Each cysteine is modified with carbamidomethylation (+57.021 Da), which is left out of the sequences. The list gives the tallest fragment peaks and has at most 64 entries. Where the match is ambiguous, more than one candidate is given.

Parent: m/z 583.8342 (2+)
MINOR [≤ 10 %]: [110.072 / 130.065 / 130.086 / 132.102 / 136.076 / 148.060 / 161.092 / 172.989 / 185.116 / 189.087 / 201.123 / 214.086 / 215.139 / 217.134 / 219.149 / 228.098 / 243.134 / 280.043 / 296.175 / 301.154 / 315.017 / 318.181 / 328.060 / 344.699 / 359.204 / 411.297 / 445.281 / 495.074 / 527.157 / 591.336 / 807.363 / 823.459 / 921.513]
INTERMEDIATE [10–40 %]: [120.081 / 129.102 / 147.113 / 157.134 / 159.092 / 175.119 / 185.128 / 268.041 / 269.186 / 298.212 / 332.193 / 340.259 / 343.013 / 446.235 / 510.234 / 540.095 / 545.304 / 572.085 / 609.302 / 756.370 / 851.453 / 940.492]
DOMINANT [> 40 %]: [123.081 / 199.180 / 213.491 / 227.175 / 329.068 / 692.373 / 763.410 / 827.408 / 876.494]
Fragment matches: 120.081 [imm F]; 175.119 [y1]; 199.180 [a2]; 227.175 [b2]; 298.212 [int LLA]; 318.181 [int AFV]; 340.259 [b3]; 359.204 [y3-CH4SO]; 411.297 [b4]; 445.281 [int LLAF]; 446.235 [y4-CH4SO]; 510.234 [y4]; 545.304 [y5-CH4SO]; 609.302 [y5]; 692.373 [y6-CH4SO]; 756.370 [y6]; 763.410 [y7-CH4SO]; 827.408 [y7]; 876.494 [y8-CH4SO]; 940.492 [y8]
Proposed sequence: LLLAFVSTM(ox)R
ID confidence: 0.99
PTMs: oxidation on M9
Mass error: +0.8 ppm
Explained intensity: 57%
Observed mass: 1165.654 Da

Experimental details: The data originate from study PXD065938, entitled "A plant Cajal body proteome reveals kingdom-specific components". The sample was prepared from Nicotiana benthamiana. Digestion protease: trypsin. Multiply charged fragments may be listed at their singly charged m/z, since the data were charge-deconvoluted.